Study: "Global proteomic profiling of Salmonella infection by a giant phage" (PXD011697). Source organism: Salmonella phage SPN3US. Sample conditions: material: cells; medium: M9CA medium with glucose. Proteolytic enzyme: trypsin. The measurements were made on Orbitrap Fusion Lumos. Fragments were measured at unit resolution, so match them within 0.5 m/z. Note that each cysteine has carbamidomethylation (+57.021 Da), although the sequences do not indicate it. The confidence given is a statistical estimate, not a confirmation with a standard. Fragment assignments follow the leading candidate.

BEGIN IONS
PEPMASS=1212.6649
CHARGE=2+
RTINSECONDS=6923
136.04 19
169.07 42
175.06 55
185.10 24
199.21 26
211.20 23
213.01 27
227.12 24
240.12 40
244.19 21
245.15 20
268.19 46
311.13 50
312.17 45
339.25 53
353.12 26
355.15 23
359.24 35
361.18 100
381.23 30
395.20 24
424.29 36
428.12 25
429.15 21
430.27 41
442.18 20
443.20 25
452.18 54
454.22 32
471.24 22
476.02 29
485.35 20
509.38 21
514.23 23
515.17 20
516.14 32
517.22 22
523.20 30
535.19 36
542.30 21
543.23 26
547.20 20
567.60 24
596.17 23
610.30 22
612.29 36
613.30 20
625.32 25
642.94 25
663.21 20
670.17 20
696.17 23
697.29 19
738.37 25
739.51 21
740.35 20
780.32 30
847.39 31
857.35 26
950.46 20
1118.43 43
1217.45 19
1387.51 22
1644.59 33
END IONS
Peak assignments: [(361.18, "y2"), (175.06, "y1"), (452.18, "b5"), (339.25, "b4"), (311.13, "a4"), (1118.43, "y10"), (169.07, "b2"), (240.12, "b3"), (424.29, "a5"), (1644.59, "y16"), (847.39, "y7"), (523.20, "b6"), (780.32, "b9"), (476.02, "y3"), (596.17, "a7"), (1387.51, "y13"), (663.21, "b8-H2O"), (547.20, "y4"), (1217.45, "y11")]
Peptide call: APAVLATGVGSIAVVSAITQAADWR
Certainty: very high
PTMs: none | Formula: C108H178N30O33 | Error: -0.8 ppm | Intensity explained: 39% | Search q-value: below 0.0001 | Neutral mass: 2423.315 Da | Order not shown by the fragments: A1-P2, T7-V9, G10-I12, A13-V14, S16-I18, T19-A21